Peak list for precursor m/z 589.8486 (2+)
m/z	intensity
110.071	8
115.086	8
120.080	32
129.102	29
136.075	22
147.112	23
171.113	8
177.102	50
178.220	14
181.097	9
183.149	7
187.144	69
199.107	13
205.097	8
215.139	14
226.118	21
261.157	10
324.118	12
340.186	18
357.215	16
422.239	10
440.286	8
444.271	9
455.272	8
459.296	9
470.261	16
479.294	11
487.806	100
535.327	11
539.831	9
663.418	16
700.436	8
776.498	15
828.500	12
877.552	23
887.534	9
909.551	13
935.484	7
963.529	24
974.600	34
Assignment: GFPTIKIFQK
Estimated probability: 99%
Next best: -
PTMs: none
Matched intensity: 67%
Bonds covered: 7 of 9
Protein match: Protein disulfide-isomerase A6 (PDIA6, Q15084)
Location: 236-245
Taxon: Homo sapiens
Observed mass: 1177.683 Da
Order taken from the database: G1-F2, F8-Q9
Assigned peaks:
110.071	8	none
115.086	8	none
120.080	32	immonium F
129.102	29	y1-H2O
136.075	22	none
147.112	23	y1
171.113	8	internal PT-CO
177.102	50	a2
178.220	14	none
181.097	9	internal PT-H2O
183.149	7	none
187.144	69	internal TI-CO
199.107	13	internal PT
205.097	8	b2
215.139	14	internal TI
226.118	21	none
261.157	10	internal IF
324.118	12	none
340.186	18	none
357.215	16	none
422.239	10	y3
440.286	8	internal PTIK
444.271	9	none
455.272	8	none
459.296	9	none
470.261	16	none
479.294	11	y8-NH3++
487.806	100	y8++
535.327	11	y4
539.831	9	none
663.418	16	y5
700.436	8	internal PTIKIF
776.498	15	y6
828.500	12	none
877.552	23	y7
887.534	9	none
909.551	13	none
935.484	7	none
963.529	24	none
974.600	34	y8

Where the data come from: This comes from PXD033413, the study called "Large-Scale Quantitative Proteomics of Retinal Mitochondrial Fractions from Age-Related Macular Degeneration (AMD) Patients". Taxonomy: Homo sapiens. The sample: material: retinal pigment epithelium, organelle-enriched fraction; clinical group: no AMD (Minnesota Grading System stage 1). Digested with trypsin. The mass spectrometer was Orbitrap Fusion Lumos.